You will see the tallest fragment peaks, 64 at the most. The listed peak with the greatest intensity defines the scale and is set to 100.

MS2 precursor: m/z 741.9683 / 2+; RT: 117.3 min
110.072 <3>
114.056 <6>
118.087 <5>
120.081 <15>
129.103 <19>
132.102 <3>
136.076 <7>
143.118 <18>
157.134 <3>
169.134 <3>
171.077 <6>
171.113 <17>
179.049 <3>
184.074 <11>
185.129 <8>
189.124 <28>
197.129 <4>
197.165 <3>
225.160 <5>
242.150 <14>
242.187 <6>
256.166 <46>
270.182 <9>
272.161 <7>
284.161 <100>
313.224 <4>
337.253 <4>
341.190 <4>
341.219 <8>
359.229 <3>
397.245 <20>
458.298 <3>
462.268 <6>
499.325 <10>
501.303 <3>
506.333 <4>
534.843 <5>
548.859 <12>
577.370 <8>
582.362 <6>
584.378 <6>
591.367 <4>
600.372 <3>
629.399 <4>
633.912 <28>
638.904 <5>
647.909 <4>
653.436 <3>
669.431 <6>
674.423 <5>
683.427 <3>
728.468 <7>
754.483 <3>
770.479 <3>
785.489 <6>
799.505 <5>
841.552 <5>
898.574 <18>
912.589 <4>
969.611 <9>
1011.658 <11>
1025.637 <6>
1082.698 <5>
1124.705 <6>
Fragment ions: [(114.06, "b1"), (118.09, "y1"), (157.13, "int LA-28"), (171.08, "b2"), (171.11, "y2-18"), (185.13, "int LA"), (189.12, "y2"), (242.15, "int GLA"), (242.19, "int LK"), (256.17, "a3"), (270.18, "int GLV"), (272.16, "int TGL"), (284.16, "b3"), (341.22, "y4-18"), (359.23, "y4"), (397.25, "b4"), (458.30, "y5"), (534.84, "y11-18^2"), (582.36, "b12-18^2"), (591.37, "b12^2"), (638.90, "b13-18^2"), (647.91, "b13^2"), (653.44, "b6"), (674.42, "b14-18^2"), (683.43, "b14^2"), (754.48, "b7"), (1025.64, "b10"), (1124.71, "b11")]
Possible identities:
* (+42.01)-AGLLKKTTGLVGLAV [0.99]
Elemental formula: C68H123N17O19
Monoisotopic mass: 1481.9181 Da
Precursor mass error: +2.6 ppm
Explained intensity: 56%
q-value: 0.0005
From protein: NADH dehydrogenase [ubiquinone] 1 alpha subcomplex subunit 5 (Ndufa5, Q9CPP6)
Observed mass: 1481.922 Da

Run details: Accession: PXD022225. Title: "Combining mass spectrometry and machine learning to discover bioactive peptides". Sample organism: Mus musculus. Conditions of this sample: material: liver; strain: C57BL/KS; genotype: Lepr db/+; health: lean control; time: age 15 weeks. The spectra come from peptides that were not subjected to protease digestion. Ions fragmented via HCD.